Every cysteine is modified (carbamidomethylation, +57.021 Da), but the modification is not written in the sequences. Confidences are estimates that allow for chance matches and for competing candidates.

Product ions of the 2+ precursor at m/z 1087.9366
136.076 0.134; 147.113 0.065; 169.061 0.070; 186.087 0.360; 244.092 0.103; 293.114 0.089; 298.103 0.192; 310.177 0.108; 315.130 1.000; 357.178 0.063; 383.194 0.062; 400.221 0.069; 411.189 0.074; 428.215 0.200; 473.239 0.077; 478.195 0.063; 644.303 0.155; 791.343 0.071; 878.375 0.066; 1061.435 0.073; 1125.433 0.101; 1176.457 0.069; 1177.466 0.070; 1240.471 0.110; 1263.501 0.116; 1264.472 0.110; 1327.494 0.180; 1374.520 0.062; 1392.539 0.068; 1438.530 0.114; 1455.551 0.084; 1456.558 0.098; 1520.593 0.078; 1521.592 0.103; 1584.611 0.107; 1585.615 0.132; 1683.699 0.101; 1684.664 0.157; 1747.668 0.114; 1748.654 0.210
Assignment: ANEIYEQSDCSSM[+15.9949]GNYYK - very strong, 99%
Modified residues: oxidation on M13
Monoisotopic mass: 2173.8569 Da
Bond coverage: 14 of 17
Observed mass: 2173.859 Da
Order taken from the database: A1-N2, C10-S11, G14-N15
What each peak is: 147.113 -> y1, 310.177 -> y2, 473.239 -> y3, 644.303 -> y5, 791.343 -> y6, 878.375 -> y7, 1125.433 -> y9, 1240.471 -> y10, 1327.494 -> y11, 1455.551 -> y12, 1584.611 -> y13, 1747.668 -> y14, 186.087 -> b2, 315.130 -> b3, 428.215 -> b4, 1061.435 -> y9-CH4SO, 1176.457 -> y10-CH4SO, 1263.501 -> y11-CH4SO, 1438.530 -> y12-NH3, 1520.593 -> y13-CH4SO, 169.061 -> b2-NH3, 298.103 -> b3-NH3, 411.189 -> b4-NH3, 400.221 -> a4, 244.092 -> internal-NE, 293.114 -> internal-YE, 357.178 -> internal-NEI, 136.076 -> Y immonium, 1177.466 -> y10-CH4SO iso1, 1456.558 -> y12 iso1, 1521.592 -> y13-CH4SO iso1, 1585.615 -> y13 iso1

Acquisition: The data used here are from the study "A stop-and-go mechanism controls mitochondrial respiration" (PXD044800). The origin of the sample is Saccharomyces cerevisiae. Sample details: material: mitochondria. Proteins were subjected to digestion with trypsin. MS instrument: Orbitrap Exploris 480.